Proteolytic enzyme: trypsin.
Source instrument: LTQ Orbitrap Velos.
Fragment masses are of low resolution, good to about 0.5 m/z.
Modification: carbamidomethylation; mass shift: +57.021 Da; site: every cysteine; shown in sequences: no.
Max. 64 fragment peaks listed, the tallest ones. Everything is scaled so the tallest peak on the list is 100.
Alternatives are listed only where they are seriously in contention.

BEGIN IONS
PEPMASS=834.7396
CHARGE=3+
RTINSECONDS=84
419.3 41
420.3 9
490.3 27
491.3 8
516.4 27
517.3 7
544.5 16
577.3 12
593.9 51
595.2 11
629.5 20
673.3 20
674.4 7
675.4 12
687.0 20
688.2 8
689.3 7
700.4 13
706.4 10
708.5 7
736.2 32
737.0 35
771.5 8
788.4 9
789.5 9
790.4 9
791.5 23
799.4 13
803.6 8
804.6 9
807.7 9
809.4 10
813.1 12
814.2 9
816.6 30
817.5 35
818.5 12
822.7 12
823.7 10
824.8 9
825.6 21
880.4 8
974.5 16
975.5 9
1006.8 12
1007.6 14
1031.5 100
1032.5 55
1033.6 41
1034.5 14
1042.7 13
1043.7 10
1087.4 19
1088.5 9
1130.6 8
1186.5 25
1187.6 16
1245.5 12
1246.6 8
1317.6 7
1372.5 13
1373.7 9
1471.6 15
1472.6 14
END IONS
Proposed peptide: CEQVGVDSVLVADVPVEESAPFR (firm)
Theoretical neutral mass: 2501.2108 Da | Share of listed intensity explained: 59% | Cleavages seen: 12 of 22 | Stretches of unproven order: C1-V6, S8-V9, P15-E17, P21-R23
Marked peaks:
419.3	y3 +PFR
490.3	y4 +A
577.3	y5 +S
706.4	y6 +E
1031.5	y9 +PVE
516.4	y9^2+
1130.6	y10 +V
1245.5	y11 +D
708.5	y13^2+ +VA
673.3	b6
788.4	b7 +D
974.5	b9 +SV
1087.4	b10 +L
1186.5	b11 +V
593.9	b11^2+
629.5	b12^2+ +A
1372.5	b13 +D
687.0	b13^2+
1471.6	b14 +V
736.2	b14^2+
825.6	b16-18^2+
420.3	y3 iso1
491.3	y4 iso1
674.4	b6 iso1
975.5	b9 iso1
1032.5	y9 iso1
1088.5	b10 iso1
1187.6	b11 iso1
1246.6	y11 iso1
1373.7	b13 iso1
1472.6	b14 iso1